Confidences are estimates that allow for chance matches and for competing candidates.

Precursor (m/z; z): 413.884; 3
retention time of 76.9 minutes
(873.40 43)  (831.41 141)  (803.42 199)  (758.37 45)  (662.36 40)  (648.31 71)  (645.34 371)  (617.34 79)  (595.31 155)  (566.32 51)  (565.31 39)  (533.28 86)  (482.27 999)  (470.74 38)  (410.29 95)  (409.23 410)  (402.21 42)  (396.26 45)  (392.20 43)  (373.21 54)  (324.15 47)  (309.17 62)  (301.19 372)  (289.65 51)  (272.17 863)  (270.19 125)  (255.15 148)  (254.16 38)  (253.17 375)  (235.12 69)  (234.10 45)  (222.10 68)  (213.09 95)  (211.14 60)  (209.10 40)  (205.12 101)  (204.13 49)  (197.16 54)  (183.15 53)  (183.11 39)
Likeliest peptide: LRPDYWHPR
P(correct): 0.99
Alternatives: none
Modified residues: none | Formula: C58H82N18O13 | Calculated mass: 1238.6309 Da | Share of listed intensity explained: 76% | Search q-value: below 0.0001 | Protein: Aspartate-semialdehyde dehydrogenase (asd, Q8KB62) | Organism: Chlorobaculum tepidum | Residues the ladder does not order: L1-R2, P8-R9
Matched peaks: b4 at 482.27 | y2 at 272.17 | y3 at 409.23 | b2-NH3 at 253.17 | b5 at 645.34 | a6 at 803.42 | y4 at 595.31 | y2-NH3 at 255.15 | b6 at 831.41 | b2 at 270.19 | y3^2 at 205.12 | int PD at 213.09 | a5 at 617.34 | int HP at 235.12 | y4-NH3^2 at 289.65 | int WH at 324.15 | y5 at 758.37 | y6 at 873.40 | y3-NH3 at 392.20 | y2-H2O at 254.16

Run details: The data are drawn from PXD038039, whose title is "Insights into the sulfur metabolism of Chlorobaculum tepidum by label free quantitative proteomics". The material is from Chlorobaculum tepidum TLS. Sample details: material: whole cell lysate; time: 20 hours post incubation. Digest: trypsin. Note that fragmentation was by HCD.